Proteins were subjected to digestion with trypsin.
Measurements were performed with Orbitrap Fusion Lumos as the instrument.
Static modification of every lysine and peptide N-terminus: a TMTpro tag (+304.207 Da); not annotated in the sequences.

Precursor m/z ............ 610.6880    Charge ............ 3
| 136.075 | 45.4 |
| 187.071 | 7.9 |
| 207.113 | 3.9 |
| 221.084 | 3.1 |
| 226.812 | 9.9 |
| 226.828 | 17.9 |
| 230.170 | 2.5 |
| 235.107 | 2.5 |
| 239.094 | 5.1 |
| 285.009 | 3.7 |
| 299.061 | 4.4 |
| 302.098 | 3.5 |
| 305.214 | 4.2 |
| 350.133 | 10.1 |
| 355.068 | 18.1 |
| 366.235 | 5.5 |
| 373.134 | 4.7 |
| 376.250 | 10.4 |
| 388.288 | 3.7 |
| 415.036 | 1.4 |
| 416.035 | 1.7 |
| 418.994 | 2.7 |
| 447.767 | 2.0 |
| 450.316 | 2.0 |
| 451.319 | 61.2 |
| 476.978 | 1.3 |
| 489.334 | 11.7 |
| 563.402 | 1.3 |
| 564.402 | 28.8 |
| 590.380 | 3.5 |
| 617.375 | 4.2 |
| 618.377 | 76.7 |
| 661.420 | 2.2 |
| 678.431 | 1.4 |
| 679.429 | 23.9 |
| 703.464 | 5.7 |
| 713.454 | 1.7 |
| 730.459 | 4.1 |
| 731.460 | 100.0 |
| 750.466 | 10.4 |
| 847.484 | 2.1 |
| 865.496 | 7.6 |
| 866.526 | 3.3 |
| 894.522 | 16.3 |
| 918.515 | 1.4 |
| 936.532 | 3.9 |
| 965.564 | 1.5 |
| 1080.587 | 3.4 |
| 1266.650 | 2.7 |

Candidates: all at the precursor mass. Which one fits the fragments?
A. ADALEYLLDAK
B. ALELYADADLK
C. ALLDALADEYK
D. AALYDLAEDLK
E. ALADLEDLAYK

B = ALELYADADLK.

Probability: 99%
Peaks accounted for: 136.08: Y immonium, 187.07: internal-AD, 207.11: internal-YA-28, 235.11: internal-YA, 302.10: internal-DAD, 305.21: intact tag, 350.13: internal-YAD, 373.13: internal-ADAD, 376.25: b1, 451.32: y1, 489.33: b2, 564.40: y2, 590.38: a3, 618.38: b3, 661.42: y3-18, 679.43: y3, 703.46: a4, 713.45: b4-18, 731.46: b4, 750.47: y4, 847.48: y5-18, 865.50: y5, 866.53: a5, 894.52: b5, 918.52: y6-18, 936.53: y6, 965.56: b6, 1080.59: b7, 1266.65: b9